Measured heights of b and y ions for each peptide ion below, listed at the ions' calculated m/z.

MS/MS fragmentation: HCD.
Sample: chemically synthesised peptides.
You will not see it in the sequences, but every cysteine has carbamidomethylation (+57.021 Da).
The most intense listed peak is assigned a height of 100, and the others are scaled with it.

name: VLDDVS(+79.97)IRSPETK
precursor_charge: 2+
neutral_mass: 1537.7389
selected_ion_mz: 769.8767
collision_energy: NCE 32
masses: [147.11, 213.16, 248.16, 328.19, 443.21, 474.26, 548.77, 561.29, 606.29, 717.39, 830.47, 997.47, 1096.54]
heights: [37, 66, 100, 15, 41, 19, 9, 15, 13, 36, 28, 15, 10]
assignment: ["y1", "b2", "y2", "b3", "b4", "y4", "y9 2+", "y5", "y10 2+", "y6", "y7", "y8", "y9"]

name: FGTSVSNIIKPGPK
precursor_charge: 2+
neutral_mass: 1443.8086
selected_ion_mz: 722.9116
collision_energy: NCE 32
masses: [147.11, 205.10, 244.17, 301.19, 306.14, 393.18, 398.24, 477.29, 492.25, 526.33, 526.83, 570.34, 620.87, 639.42, 649.38, 752.50, 866.55, 953.58, 1052.65, 1139.68]
heights: [7, 20, 13, 9, 11, 9, 100, 8, 6, 31, 6, 18, 13, 35, 16, 19, 24, 100, 17, 13]
assignment: ["y1", "b2", "y2", "y3", "b3", "b4", "y4", "y9 2+", "b5", "y5", "y10 2+", "y11 2+", "y12 2+", "y6", "y13 2+", "y7", "y8", "y9", "y10", "y11"]

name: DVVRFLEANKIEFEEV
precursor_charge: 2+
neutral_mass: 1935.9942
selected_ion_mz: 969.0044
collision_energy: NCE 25
masses: [247.13, 470.27, 523.24, 643.37, 652.28, 707.89, 730.42, 765.37, 781.42, 845.94, 859.47, 910.46, 911.49, 930.50, 1044.55, 1078.54, 1172.64, 1285.73, 1414.77]
heights: [6, 10, 12, 12, 10, 39, 16, 12, 18, 42, 41, 100, 25, 24, 20, 8, 20, 16, 9]
assignment: ["y2", "b4", "y4", "b11 2+", "y5", "b12 2+", "b6", "y6", "b13 2+", "b14 2+", "b7", "b15 2+", "y15 2+", "b8", "b9", "y9", "b10", "b11", "b12"]

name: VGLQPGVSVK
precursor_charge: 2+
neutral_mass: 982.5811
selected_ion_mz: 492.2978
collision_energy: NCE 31
masses: [147.11, 157.10, 246.18, 270.18, 293.68, 333.21, 398.24, 432.28, 489.30, 586.36, 714.41, 827.50, 884.52]
heights: [4, 6, 2, 10, 1, 10, 6, 1, 5, 100, 6, 3, 17]
assignment: ["y1", "b2", "y2", "b3", "y6 2+", "y3", "b4", "y4", "y5", "y6", "y7", "y8", "y9"]

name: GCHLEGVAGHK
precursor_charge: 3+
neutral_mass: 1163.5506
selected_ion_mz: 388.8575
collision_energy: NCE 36
masses: [142.59, 147.11, 178.06, 206.62, 218.06, 284.17, 299.13, 341.19, 355.12, 412.23, 468.20, 511.30, 568.32, 597.24, 654.27, 697.36, 753.33, 810.45]
heights: [2, 15, 18, 12, 4, 55, 2, 47, 100, 95, 20, 7, 16, 13, 23, 4, 3, 2]
assignment: ["y2 2+", "y1", "b3 2+", "y4 2+", "b2", "y2", "b5 2+", "y3", "b3", "y4", "b4", "y5", "y6", "b5", "b6", "y7", "b7", "y8"]

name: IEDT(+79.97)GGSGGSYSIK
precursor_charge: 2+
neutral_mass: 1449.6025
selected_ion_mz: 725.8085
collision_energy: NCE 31
masses: [147.11, 243.13, 260.20, 347.23, 358.16, 510.29, 597.32, 654.35, 711.37, 798.40, 855.42, 912.44, 1093.46, 1208.48]
heights: [46, 100, 23, 36, 34, 22, 15, 25, 73, 61, 74, 94, 13, 21]
assignment: ["y1", "b2", "y2", "y3", "b3", "y4", "y5", "y6", "y7", "y8", "y9", "y10", "y11", "y12"]

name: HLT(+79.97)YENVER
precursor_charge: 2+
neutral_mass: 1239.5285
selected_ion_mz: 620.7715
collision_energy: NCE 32
masses: [175.12, 251.15, 304.16, 403.23, 432.16, 517.27, 646.32, 809.38, 990.39, 1066.42]
heights: [16, 100, 3, 2, 4, 11, 12, 41, 4, 2]
assignment: ["y1", "b2", "y2", "y3", "b3", "y4", "y5", "y6", "y7", "b8"]

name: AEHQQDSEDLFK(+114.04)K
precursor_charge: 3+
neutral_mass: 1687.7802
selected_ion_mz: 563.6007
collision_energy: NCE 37
masses: [147.11, 201.09, 233.61, 297.64, 338.15, 389.25, 398.66, 466.20, 520.70, 536.32, 577.24, 594.26, 649.40, 709.29, 764.43, 796.32, 893.47, 925.36, 980.50, 1040.39, 1095.53, 1153.48, 1300.54]
heights: [15, 36, 2, 5, 48, 97, 7, 52, 3, 100, 6, 32, 32, 47, 44, 21, 7, 7, 6, 34, 1, 4, 1]
assignment: ["y1", "b2", "b4 2+", "b5 2+", "b3", "y2", "b7 2+", "b4", "b9 2+", "y3", "b10 2+", "b5", "y4", "b6", "y5", "b7", "y6", "b8", "y7", "b9", "y8", "b10", "b11"]